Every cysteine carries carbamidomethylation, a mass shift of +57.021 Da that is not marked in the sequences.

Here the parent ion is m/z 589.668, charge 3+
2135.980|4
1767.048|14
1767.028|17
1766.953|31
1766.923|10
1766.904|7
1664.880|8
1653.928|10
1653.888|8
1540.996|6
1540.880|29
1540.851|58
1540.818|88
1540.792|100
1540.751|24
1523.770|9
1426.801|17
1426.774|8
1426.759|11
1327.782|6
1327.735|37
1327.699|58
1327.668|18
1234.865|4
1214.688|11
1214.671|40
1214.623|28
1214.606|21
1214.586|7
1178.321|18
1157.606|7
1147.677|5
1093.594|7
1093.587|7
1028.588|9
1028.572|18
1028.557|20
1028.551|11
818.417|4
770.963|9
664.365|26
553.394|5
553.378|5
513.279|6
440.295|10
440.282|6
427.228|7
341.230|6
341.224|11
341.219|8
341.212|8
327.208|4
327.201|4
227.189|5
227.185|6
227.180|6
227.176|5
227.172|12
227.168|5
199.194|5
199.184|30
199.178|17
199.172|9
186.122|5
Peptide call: IINVIGEPIDEKGELK, high, 99%
Mods: none; Molecular formula: C79H135N19O26; Theoretical neutral mass: 1765.9826 Da; Intensity explained: 30%; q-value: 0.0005; Observed mass: 1765.982 Da
Fragment annotation:
818.417 → y7
1028.557 → y9
1157.606 → y10
1214.623 → y11
1327.699 → y12
664.365 → y12²⁺
1426.774 → y13
1540.818 → y14
1653.888 → y15
227.176 → b2
341.219 → b3
440.282 → b4
553.378 → b5
1523.770 → y14-NH3
199.178 → a2
327.201 → int(INV)

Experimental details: Species sampled: Gossypium hirsutum. The sample: material: cottonseed meal protein isolate; treatment: gossypol removal (phosphoric acid in ethanol). The enzyme used for digestion was trypsin. Measured on TripleTOF 6600.